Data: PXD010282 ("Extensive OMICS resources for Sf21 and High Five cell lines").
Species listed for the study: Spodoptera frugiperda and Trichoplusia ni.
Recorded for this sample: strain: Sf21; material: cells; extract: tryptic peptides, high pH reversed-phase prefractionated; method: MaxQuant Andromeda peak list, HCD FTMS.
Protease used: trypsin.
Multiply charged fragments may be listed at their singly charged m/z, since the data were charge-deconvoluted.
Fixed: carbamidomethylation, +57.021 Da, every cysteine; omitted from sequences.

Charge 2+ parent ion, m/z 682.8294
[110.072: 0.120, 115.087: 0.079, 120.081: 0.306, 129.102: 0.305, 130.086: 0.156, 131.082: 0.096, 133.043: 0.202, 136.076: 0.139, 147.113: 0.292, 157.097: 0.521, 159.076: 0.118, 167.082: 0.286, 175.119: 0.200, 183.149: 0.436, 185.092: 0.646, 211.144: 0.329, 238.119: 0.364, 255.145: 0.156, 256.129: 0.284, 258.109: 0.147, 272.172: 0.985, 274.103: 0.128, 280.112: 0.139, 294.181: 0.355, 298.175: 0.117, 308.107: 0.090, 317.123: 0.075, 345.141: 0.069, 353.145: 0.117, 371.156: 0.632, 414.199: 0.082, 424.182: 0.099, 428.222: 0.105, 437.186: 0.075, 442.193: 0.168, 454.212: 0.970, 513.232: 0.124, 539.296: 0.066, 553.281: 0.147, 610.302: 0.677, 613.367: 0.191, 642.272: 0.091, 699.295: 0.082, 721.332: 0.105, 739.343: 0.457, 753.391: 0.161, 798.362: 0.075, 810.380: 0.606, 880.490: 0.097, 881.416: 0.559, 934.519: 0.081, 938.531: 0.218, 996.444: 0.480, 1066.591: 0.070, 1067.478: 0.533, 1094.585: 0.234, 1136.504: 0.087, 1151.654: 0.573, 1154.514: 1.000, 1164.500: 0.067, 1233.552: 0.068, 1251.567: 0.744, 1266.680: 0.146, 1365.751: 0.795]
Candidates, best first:
1) IPSADAAEGVCFK - 0.99
Mods: only the fixed ones; Elemental formula: C59H93N15O20S; Calculated monoisotopic mass: 1363.6442 Da; Precursor error: +0.0 ppm; Matched intensity: 72%; Bonds covered: 12 of 12; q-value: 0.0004; Measured neutral mass: 1363.644 Da; Residues the ladder does not order: none
Marked peaks:
147.113	y1
294.181	y2
454.212	y3
553.281	y4
610.302	y5
739.343	y6
810.380	y7
881.416	y8
996.444	y9
1067.478	y10
1154.514	y11
1251.567	y12
211.144	b2
298.175	b3
129.102	y1-H2O
130.086	y1-NH3
437.186	y3-NH3
721.332	y6-H2O
1136.504	y11-H2O
1233.552	y12-H2O
183.149	a2
131.082	internal SA-CO
157.097	internal GV
159.076	internal SA
167.082	internal PS-H2O
185.092	internal PS
238.119	internal PSA-H2O
256.129	internal PSA
258.109	internal ADA
274.103	internal SAD
280.112	internal CF-CO
308.107	internal CF
345.141	internal SADA
371.156	internal PSAD
442.193	internal PSADA
513.232	internal PSADAA
120.081	imm. F
133.043	imm. C(cam)